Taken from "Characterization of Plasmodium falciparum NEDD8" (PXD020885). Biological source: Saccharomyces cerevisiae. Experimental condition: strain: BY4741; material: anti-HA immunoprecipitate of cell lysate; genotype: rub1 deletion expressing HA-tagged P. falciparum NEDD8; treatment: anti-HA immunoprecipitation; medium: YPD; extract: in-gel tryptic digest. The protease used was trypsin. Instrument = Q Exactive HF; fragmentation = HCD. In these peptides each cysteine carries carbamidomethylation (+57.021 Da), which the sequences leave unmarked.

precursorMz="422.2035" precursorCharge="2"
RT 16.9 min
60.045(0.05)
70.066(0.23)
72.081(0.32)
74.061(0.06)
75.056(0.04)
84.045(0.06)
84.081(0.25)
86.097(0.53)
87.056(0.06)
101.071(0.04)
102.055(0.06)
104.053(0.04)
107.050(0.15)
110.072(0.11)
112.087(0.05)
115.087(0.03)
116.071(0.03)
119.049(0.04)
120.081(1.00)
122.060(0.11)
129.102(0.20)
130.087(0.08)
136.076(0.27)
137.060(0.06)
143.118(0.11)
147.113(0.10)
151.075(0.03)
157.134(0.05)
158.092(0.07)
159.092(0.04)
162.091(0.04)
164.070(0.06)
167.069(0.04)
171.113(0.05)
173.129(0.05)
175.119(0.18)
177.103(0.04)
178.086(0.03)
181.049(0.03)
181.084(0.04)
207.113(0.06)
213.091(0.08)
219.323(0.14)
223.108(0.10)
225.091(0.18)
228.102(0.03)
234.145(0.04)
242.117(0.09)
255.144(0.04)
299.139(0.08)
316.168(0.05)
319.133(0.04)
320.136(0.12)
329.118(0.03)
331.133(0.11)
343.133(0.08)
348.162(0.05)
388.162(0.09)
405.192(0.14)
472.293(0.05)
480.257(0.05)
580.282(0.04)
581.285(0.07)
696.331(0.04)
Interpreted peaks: y1 +R at 175.119 | y4 +FGT at 480.257 | y6 +SE at 696.331 | y1-NH3 at 158.092 | a2 at 207.113 | immonium S at 60.045 | immonium T at 74.061 | immonium E-H2O at 84.045 | immonium E at 102.055 | immonium R-NH3 at 112.087 | immonium F at 120.081
Call: FSEFGTR
Confidence in the match: highly likely, 90%
Alternative assignments: none found
Mods: none | Molecular formula: C38H54N10O12 | Calculated mass: 842.3923 Da | Mass error: +0.2 ppm | Backbone bonds with an ion: 3 of 6 | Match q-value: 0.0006 | Protein: Nicotinate phosphoribosyltransferase (NPT1, P39683) | Residues: 174-180 | Organism: Saccharomyces cerevisiae | Observed mass: 842.392 Da | Order not shown by the fragments: S2-E3, F4-T6